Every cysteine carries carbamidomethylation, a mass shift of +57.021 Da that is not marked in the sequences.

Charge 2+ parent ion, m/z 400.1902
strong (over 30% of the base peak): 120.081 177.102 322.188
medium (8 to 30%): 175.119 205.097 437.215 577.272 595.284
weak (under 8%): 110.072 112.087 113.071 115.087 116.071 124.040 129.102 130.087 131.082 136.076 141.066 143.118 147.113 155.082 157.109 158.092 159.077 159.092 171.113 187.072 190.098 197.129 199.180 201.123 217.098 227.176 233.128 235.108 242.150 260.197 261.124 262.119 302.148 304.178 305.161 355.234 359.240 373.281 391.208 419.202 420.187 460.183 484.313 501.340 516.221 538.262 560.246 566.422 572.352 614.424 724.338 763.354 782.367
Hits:
- GFGTN(+0.98)FR	99%
Modified residues: deamidation on N5
Formula: C36H50N10O11
Precursor error: -0.3 ppm
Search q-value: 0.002
Matched peaks:
- y2, 322.188
- immonium F, 120.081
- a2, 177.102
- y5, 595.284
- y1, 175.119
- y5-H2O, 577.272
- b2, 205.097
- y3, 437.215
- GT internal, 159.077
- GT-H2O internal, 141.066
- y2-NH3, 305.161
- y1-NH3, 158.092
- y4, 538.262
- y3-NH3, 420.187
- b3, 262.119
- GT-CO internal, 131.082
- immonium R-NH3, 112.087
- y6-H2O, 724.338
- b5-H2O, 460.183
- y3-H2O, 419.202
- y2-H2O, 304.178
- y4-NH3^2, 261.124
- y1-H2O, 157.109

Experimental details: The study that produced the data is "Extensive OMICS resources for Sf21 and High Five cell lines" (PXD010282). Species in the dataset: Spodoptera frugiperda and Trichoplusia ni. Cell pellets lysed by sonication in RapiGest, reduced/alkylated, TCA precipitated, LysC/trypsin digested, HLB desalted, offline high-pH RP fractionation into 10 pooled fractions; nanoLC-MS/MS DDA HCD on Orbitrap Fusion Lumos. Sample details: strain: Sf21; material: cells; extract: tryptic peptides, high pH reversed-phase prefractionated; method: MaxQuant Andromeda peak list, HCD FTMS. Digestion: trypsin. Note that fragments of known charge are reported as if singly charged.